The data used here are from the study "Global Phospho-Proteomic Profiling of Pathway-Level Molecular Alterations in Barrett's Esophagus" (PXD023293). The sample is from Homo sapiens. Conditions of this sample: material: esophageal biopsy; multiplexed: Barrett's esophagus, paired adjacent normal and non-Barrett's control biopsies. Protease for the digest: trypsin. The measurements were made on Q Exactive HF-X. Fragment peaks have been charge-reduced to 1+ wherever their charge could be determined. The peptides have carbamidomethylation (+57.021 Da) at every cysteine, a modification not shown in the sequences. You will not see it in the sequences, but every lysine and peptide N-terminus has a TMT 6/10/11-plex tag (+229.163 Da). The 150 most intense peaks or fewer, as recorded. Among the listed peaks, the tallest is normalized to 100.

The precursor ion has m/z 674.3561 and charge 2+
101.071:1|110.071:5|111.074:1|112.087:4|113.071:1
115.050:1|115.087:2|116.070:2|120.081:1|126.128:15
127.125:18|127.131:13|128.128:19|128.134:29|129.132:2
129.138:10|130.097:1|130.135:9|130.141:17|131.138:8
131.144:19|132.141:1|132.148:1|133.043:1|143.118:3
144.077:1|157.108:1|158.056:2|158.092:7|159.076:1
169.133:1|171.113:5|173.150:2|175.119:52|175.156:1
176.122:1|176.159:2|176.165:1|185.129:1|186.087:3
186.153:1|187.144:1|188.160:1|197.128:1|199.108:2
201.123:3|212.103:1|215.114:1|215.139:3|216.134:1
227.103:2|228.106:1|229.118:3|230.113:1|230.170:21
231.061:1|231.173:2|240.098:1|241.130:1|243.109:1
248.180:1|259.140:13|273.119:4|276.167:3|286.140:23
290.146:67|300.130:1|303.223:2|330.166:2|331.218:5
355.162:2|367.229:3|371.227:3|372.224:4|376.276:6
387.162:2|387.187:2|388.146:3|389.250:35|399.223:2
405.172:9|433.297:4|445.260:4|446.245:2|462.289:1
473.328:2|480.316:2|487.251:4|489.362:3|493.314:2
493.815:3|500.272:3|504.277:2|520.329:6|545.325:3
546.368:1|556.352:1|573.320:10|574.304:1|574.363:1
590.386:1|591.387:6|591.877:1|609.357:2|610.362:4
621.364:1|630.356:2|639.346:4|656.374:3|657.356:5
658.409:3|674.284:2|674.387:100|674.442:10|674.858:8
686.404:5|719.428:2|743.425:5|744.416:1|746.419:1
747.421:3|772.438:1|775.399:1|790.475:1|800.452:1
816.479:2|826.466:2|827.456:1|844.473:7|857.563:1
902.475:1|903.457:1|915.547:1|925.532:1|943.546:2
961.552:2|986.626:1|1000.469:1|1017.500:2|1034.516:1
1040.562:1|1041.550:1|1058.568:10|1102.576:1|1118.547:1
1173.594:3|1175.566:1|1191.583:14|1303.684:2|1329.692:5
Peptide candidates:
1. TNQIGTVN[+0.9840]DR: 0.99
PTMs: deamidation on N8
Matched intensity: 54%
Protein's organism: Homo sapiens
Precursor neutral mass: 1346.698 Da
Stretches of unproven order: none
Assignments: 175.119 y1, 290.146 y2, 405.172 y3, 775.399 y7, 903.457 y8, 1017.500 y9, 331.218 b1, 445.260 b2, 573.320 b3, 686.404 b4, 743.425 b5, 844.473 b6, 943.546 b7, 1058.568 b8, 1173.594 b9, 157.108 y1-H2O, 158.092 y1-NH3, 273.119 y2-NH3, 387.162 y3-H2O, 388.146 y3-NH3, 1000.469 y9-NH3, 826.466 b6-H2O, 925.532 b7-H2O, 1040.562 b8-H2O, 1041.550 b8-NH3, 303.223 a1, 545.325 a3, 658.409 a4, 816.479 a6, 915.547 a7, 143.118 int. IG-CO, 159.076 int. GT, 171.113 int. IG, 201.123 int. TV, 215.114 int. NQ-CO, 231.061 int. N[+0.9840]D, 243.109 int. NQ, 371.227 int. IGTV, 101.071 imm Q, 112.087 imm R-NH3, 230.170 intact tag, 126.128 tag reporter, 127.125 tag reporter, 127.131 tag reporter, 128.128 tag reporter, 128.134 tag reporter, 129.132 tag reporter, 129.138 tag reporter, 130.135 tag reporter, 130.141 tag reporter, 131.138 tag reporter, 131.144 tag reporter, 132.141 tag reporter iso1, 132.148 tag reporter iso1, 176.122 y1 iso1, 231.173 intact tag iso1